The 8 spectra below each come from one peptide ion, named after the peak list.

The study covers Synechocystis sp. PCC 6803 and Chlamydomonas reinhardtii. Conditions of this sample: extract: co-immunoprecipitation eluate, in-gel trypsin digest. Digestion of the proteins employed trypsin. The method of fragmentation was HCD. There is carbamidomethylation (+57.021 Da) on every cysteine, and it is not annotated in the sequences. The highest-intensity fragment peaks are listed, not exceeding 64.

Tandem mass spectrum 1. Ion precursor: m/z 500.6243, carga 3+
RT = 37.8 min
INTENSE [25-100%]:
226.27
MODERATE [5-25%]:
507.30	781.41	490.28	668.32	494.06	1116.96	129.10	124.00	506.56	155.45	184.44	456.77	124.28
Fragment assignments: b4+ (507.30), y6+ (781.41), b4-NH3+ (490.28), y5+ (668.32), y1-H2O+ (129.10)
Best hit: KLQHIVLTEQYK (very likely)
Precursor mass error: +0.2 ppm; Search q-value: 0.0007; Protein match: DNA-directed RNA polymerase subunit beta'' (rpoC2, Q7PCJ6); Position in protein: 1661-1672

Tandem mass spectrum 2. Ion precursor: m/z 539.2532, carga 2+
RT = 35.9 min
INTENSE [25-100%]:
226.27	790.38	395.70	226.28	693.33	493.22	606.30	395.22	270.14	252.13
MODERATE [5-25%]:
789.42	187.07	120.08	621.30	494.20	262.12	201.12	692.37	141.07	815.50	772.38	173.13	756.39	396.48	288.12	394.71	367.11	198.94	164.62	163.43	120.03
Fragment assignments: y7+ (790.38), y7++ (395.70), y6+ (693.33), y4+ (493.22), y5+ (606.30), b2+ (187.07), y7-H2O+ (772.38), b3+ (288.12)
Best hit: ADTPSLSCAR (near certain)
Precursor mass error: -0.2 ppm; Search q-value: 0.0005; Protein match: tRNA-binding domain-containing protein (CHLRE_03g145967v5, A0A2K3DVD7); Position in protein: 2-11

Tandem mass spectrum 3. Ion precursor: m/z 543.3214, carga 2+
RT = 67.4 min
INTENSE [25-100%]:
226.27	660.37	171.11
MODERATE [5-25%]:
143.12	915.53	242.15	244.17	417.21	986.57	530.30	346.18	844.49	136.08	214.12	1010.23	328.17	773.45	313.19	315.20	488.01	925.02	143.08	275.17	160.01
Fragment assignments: y6+ (660.37), b2+ (171.11), a2+ (143.12), y9+ (915.53), b3+ (242.15), y2+ (244.17), internal-PTFA (417.21), y10+ (986.57), internal-PTF (346.18), y8+ (844.49), internal-AAA (214.12), internal-PTF-H2O (328.17), y7+ (773.45), b4+ (313.19), y3+ (315.20), internal-AA (143.08)
Best hit: VAAALPTFAPK (near certain)
Precursor mass error: +0.2 ppm; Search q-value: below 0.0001

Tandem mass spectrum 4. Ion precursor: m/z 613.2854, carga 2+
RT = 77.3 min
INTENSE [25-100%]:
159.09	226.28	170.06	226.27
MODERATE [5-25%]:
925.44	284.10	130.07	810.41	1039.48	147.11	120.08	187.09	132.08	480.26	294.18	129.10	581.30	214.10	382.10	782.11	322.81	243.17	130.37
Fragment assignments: imm W (159.09), y7+ (925.44), b2-NH3+ (284.10), y6+ (810.41), y8+ (1039.48), y1+ (147.11), imm F (120.08), y3+ (480.26), y2+ (294.18), y1-H2O+ (129.10), y4+ (581.30)
Best hit: WNDTQTWFK (near certain)
Precursor mass error: -0.1 ppm; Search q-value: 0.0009

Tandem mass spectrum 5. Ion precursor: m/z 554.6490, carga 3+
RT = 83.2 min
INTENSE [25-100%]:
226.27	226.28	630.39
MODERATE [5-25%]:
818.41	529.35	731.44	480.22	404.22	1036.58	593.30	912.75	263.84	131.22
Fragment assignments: y5+ (630.39), b7+ (818.41), y4+ (529.35), y6+ (731.44), b4+ (480.22), b5+ (593.30)
Best hit: DNIHLPQLTTQIIR (very likely)
Precursor mass error: -0.5 ppm; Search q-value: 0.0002

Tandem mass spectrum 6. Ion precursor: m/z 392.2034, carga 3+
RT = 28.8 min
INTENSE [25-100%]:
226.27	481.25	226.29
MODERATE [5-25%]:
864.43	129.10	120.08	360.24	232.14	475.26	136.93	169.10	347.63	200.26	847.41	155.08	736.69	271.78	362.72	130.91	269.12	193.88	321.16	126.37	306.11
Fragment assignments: y9++ (481.25), y8+ (864.43), y1-H2O+ (129.10), imm F (120.08), y3+ (360.24), y4+ (475.26), y8-NH3+ (847.41), internal-NPG (269.12), y9+++ (321.16)
Best hit: VNPGNFADGRK (very likely)
Precursor mass error: -0.6 ppm; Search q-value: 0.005

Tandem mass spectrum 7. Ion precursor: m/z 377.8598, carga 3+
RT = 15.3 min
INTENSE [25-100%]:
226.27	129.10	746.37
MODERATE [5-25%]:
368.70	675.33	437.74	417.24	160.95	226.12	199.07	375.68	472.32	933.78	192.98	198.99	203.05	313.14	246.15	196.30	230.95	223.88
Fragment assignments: y1-H2O+ (129.10), y7+ (746.37), y6+ (675.33), y8++ (437.74), y4+ (417.24)
Best hit: AADKAEEAQAK (very likely)
Precursor mass error: +0.7 ppm; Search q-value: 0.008; Protein match: Eukaryotic translation initiation factor 3 subunit A (CHLRE_13g564250v5, A0A2K3CZ51); Position in protein: 104-114

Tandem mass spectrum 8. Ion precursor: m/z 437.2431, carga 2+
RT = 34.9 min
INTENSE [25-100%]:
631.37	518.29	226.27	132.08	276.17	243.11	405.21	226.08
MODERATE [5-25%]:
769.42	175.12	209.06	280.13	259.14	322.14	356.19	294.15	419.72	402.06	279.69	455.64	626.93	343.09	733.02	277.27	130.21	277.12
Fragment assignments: y5+ (631.37), y4+ (518.29), y2+ (276.17), b2+ (243.11), y3+ (405.21), b2-NH3+ (226.08), y1+ (175.12), y2-NH3+ (259.14), b3+ (356.19)
Best hit: NQLLETR (near certain)
Precursor mass error: +0.1 ppm; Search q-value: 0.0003